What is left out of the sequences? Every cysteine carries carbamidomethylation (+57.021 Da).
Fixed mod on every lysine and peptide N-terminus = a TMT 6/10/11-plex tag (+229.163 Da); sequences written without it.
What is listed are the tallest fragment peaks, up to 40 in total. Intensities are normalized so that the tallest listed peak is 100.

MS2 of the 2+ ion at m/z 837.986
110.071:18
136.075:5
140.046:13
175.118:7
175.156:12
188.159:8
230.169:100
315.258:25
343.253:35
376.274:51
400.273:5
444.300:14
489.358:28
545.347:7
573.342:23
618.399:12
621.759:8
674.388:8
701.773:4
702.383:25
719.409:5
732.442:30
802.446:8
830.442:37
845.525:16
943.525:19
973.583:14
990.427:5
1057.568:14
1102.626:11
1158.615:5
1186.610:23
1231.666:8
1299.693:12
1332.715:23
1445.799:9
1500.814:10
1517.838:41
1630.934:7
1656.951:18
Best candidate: LTEEQINELK
How sure: very strong, 99%
Not ruled out: none
Calculated mass: 1673.9605 Da; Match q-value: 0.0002; Source protein: Metalloendopeptidase (NEMVEDRAFT_v1g157638, A7REP7); Neutral mass: 1673.957 Da; Residues whose order the peaks leave open: none
Explained peaks:
110.071:18 <unassigned>
136.075:5 <unassigned>
140.046:13 <unassigned>
175.118:7 <unassigned>
175.156:12 <unassigned>
188.159:8 <unassigned>
230.169:100 <cleaved tag>
315.258:25 <a(1)>
343.253:35 <b(1)>
376.274:51 <y(1)>
400.273:5 <unassigned>
444.300:14 <b(2)>
489.358:28 <y(2)>
545.347:7 <a(3)>
573.342:23 <b(3)>
618.399:12 <y(3)>
621.759:8 <unassigned>
674.388:8 <a(4)>
701.773:4 <unassigned>
702.383:25 <b(4)>
719.409:5 <unassigned>
732.442:30 <y(4)>
802.446:8 <a(5)>
830.442:37 <b(5)>
845.525:16 <y(5)>
943.525:19 <b(6)>
973.583:14 <y(6)>
990.427:5 <unassigned>
1057.568:14 <b(7)>
1102.626:11 <y(7)>
1158.615:5 <a(8)>
1186.610:23 <b(8)>
1231.666:8 <y(8)>
1299.693:12 <b(9)>
1332.715:23 <y(9)>
1445.799:9 <unassigned>
1500.814:10 <unassigned>
1517.838:41 <unassigned>
1630.934:7 <unassigned>
1656.951:18 <unassigned>

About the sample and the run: Species of origin: Nematostella vectensis. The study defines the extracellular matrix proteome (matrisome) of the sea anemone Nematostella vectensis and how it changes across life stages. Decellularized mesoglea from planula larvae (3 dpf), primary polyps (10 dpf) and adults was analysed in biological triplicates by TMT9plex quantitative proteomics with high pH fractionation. Experimental condition: material: decellularized mesoglea (extracellular matrix). Peptides were generated by digestion with trypsin. Tandem mass spectra were obtained on Q Exactive.